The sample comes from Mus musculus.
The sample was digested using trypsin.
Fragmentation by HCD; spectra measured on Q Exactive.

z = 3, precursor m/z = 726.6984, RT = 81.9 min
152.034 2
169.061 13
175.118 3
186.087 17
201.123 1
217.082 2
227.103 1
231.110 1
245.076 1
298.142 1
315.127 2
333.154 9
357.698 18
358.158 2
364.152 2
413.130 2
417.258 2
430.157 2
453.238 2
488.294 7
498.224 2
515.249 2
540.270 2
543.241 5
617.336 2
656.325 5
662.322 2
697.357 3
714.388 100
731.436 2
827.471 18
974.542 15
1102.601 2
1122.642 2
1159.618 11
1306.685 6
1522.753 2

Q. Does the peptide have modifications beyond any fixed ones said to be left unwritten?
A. Yes. Modification entry: a diglycine remnant of ubiquitin on K17.

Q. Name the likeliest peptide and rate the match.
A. GQEDLLSEFGQFLPEAK(+114.04)R 99%

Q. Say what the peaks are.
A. {"169.061": "b2-NH3", "175.118": "y1", "186.087": "b2", "201.123": "internal LS", "217.082": "internal SE", "227.103": "internal PE", "245.076": "internal ED", "315.127": "b3", "333.154": "internal FGQ", "357.698": "y5 2+", "358.158": "internal EDL", "364.152": "internal SEF", "413.130": "b4-NH3", "417.258": "y2", "430.157": "b4", "488.294": "y3", "515.249": "a5", "543.241": "b5", "617.336": "y4", "656.325": "b6", "697.357": "y5-NH3", "714.388": "y5", "827.471": "y6", "974.542": "y7", "1102.601": "y8", "1159.618": "y9", "1306.685": "y10", "1522.753": "y12"}

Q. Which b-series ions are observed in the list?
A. b2, b3, b4, b5 and b6.